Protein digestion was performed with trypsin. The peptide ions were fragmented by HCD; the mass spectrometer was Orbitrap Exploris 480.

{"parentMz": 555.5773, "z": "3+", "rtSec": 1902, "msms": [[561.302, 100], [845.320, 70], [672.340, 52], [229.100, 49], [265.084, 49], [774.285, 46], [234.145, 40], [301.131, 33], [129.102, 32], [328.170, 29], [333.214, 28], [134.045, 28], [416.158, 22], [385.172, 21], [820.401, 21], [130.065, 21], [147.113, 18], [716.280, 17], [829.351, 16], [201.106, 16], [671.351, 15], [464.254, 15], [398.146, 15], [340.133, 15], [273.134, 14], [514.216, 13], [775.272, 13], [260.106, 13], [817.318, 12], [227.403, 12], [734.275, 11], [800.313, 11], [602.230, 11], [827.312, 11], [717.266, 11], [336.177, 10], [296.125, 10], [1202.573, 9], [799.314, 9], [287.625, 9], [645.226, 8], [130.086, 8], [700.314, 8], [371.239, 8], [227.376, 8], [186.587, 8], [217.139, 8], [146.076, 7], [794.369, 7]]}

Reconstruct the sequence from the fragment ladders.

Precursor m/z = 555.5773, charge = 3+, neutral mass = 1663.710 Da.

The y series goes from the C-terminus, and its starting value is water plus a proton (19.018):
y1 147.113: +128.095 = K
y2 234.145: +87.032 = S
y3 333.214: +99.069 = V
y4 464.254: +131.040 = M
y5 561.302: +97.048 = P
y7 820.401: +259.099 = a gap that fits C(+57.02) + V, or M + Q (order open)
Final y -> MH+: 844.32 = a gap (residues unknown)

The b series is read from the N-terminus and starts from a proton (1.007):
b2 301.131: +300.124 = a gap that fits H + Y, or N + W (order open)
b3 416.158: +115.027 = D
b4 602.230: +186.072 = W
b5 717.266: +115.036 = perhaps D
b6 774.285: +57.019 = G
b7 845.320: +71.035 = A

Sequence with mass gaps: [300.124]DW[115.036]GA[259.099]PMVSK.

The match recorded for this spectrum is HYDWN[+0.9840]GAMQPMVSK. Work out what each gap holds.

HY weighs 300.122, for the gap of 300.124.
N[+0.9840] weighs 115.027, for the gap of 115.036.
MQ weighs 259.099, for the gap of 259.099.
Peptide mass: 1663.712 Da (calculated).

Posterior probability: 0.95
Peak annotations:
  147.11 y1
  234.15 y2
  333.21 y3
  464.25 y4
  561.30 y5
  820.40 y7
  301.13 b2
  416.16 b3
  602.23 b4
  717.27 b5
  774.29 b6
  845.32 b7
  129.10 y1-H2O
  130.09 y1-NH3
  671.35 y6-H2O
  672.34 y6-NH3
  336.18 y6-H2O 2+
  398.15 b3-H2O
  827.31 b7-H2O
  273.13 a2
  201.11 internal PM-CO
  229.10 internal PM
  260.11 internal MQ
  328.17 internal PMV